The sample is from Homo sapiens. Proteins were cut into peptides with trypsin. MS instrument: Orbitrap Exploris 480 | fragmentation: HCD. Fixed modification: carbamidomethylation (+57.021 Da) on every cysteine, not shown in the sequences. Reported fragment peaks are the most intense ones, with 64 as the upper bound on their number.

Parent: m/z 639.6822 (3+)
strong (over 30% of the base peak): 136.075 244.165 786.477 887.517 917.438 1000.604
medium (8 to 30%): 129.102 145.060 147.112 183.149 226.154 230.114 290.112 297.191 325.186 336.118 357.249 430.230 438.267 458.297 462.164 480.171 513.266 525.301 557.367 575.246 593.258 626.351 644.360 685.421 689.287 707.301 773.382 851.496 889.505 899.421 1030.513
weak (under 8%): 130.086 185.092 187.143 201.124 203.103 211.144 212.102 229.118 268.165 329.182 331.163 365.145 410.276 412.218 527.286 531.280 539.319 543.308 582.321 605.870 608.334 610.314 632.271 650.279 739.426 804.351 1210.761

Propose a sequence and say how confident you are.
GSYGDLGGPIITTQVTIPK
Confidence in the match: very high, 99%
Competing matches: none found

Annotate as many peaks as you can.
129.102 [y1-H2O], 130.086 [y1-NH3], 136.075 [Y immonium], 145.060 [b2], 147.112 [y1], 183.149 [internal-PI-CO], 185.092 [internal-TT-H2O], 201.124 [internal-VT], 203.103 [internal-TT], 211.144 [internal-PI], 212.102 [internal-GGP], 226.154 [y2-H2O], 229.118 [internal-DL], 230.114 [internal-TQ], 244.165 [y2], 268.165 [internal-GPI], 290.112 [b3-H2O], 325.186 [internal-LGGP], 329.182 [internal-TQV], 331.163 [internal-TTQ], 336.118 [internal-YGD], 357.249 [y3], 365.145 [b4], 430.230 [internal-TTQV], 458.297 [y4], 462.164 [b5-H2O], 480.171 [b5], 557.367 [y5], 575.246 [b6-H2O], 593.258 [b6], 605.870 [y11^2], 632.271 [b7-H2O], 650.279 [b7], 685.421 [y6], 689.287 [b8-H2O], 707.301 [b8], 786.477 [y7], 804.351 [b9], 887.517 [y8], 899.421 [b10-H2O], 917.438 [b10], 1000.604 [y9], 1030.513 [b11]

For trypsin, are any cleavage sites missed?
Missed sites: 0.

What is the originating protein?
Heterogeneous nuclear ribonucleoprotein K (HNRNPK, P61978), residues 378 to 396.

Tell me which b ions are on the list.
b2, b4, b5, b6, b7, b8, b9, b10 and b11.

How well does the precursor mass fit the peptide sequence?
The error is -0.4 ppm relative to the theoretical m/z of 639.6824.